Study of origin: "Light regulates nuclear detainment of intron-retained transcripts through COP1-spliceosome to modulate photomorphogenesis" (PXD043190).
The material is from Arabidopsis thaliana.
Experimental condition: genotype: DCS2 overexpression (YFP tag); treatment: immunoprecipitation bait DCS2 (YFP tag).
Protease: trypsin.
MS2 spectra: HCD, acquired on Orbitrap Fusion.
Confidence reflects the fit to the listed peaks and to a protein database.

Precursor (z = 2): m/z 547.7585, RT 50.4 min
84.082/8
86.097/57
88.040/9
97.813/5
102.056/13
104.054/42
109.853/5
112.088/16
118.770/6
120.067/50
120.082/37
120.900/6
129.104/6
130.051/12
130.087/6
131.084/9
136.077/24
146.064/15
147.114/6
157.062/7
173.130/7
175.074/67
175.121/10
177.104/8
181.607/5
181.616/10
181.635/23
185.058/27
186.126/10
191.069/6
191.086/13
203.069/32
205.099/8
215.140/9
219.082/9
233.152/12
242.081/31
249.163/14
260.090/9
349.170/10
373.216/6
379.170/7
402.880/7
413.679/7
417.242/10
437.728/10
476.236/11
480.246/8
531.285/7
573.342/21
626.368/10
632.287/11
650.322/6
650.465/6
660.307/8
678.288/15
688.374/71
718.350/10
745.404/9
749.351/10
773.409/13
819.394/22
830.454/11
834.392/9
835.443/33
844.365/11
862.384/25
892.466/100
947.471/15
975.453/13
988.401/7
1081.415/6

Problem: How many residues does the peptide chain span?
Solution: Its length is 10 residues.

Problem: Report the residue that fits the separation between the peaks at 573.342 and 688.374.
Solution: gap=115.032; residue=aspartate (D); residue mass=115.027

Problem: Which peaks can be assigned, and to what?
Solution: {"120.067": "y1 +T", "233.152": "y2 +L", "417.242": "y4 +PS", "573.342": "y5 +R", "688.374": "y6 +D", "835.443": "y7 +F", "892.466": "y8 +G", "203.069": "b2 +DS", "260.090": "b3 +G", "678.288": "b6 +FDR", "862.384": "b8 +PS", "975.453": "b9 +L", "102.056": "y1-18", "215.140": "y2-18", "437.728": "y8-18^2", "185.058": "b2-18", "242.081": "b3-18", "379.170": "b7-18^2", "844.365": "b8-18", "88.040": "a1", "175.074": "a2", "947.471": "a9", "177.104": "int. GF-28", "205.099": "int. GF", "86.097": "immonium L/I", "112.088": "immonium R-17", "120.082": "immonium F"}

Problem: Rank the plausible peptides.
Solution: DSGFDRPSLT
How sure: very high, 99%

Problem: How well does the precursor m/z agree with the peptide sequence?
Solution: theoretical_mz=547.7593; error=-1.4 ppm.

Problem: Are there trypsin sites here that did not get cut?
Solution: Zero missed sites.

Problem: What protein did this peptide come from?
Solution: DEAD-box ATP-dependent RNA helicase 22 (RH22, Q944S1), residues 97 to 106; number of other genes with the same peptide: 5.